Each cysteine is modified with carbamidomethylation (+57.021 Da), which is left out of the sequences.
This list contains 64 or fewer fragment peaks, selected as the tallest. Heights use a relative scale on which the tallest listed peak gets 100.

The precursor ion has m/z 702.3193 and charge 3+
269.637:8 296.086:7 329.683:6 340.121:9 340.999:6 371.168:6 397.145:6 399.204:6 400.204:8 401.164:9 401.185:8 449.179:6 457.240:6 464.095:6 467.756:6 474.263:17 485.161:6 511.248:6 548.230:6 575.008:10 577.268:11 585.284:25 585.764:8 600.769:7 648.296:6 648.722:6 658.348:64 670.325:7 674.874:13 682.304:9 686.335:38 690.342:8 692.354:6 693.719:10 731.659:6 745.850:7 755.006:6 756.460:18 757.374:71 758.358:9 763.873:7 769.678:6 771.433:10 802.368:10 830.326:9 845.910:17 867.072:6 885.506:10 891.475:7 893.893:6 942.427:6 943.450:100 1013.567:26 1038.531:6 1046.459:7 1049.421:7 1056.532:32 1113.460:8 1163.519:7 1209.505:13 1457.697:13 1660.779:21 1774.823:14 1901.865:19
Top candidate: DSQNGFDDGIIWATWHSR
Assignment confidence: 90%
Modifications: none
Calculated monoisotopic mass: 2103.9399 Da
Precursor mass error: -1.8 ppm
Intensity explained: 40%
Cleavages seen: 8 of 17
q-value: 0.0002
Precursor neutral mass: 2103.936 Da
Residues whose order the peaks leave open: D1-Q3, G5-I10, H16-R18
Peaks accounted for: 399.204 (y3); 401.164 (internal DDGI); 485.161 (b5-NH3); 585.284 (y4); 686.335 (y5); 757.374 (y6); 943.450 (y7); 1038.531 (y8-H2O); 1049.421 (b10); 1056.532 (y8); 1660.779 (y14); 1774.823 (y15)

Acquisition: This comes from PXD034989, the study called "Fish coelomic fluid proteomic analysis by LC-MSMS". Digestion enzyme: trypsin. Mass spectrometer used: timsTOF Pro.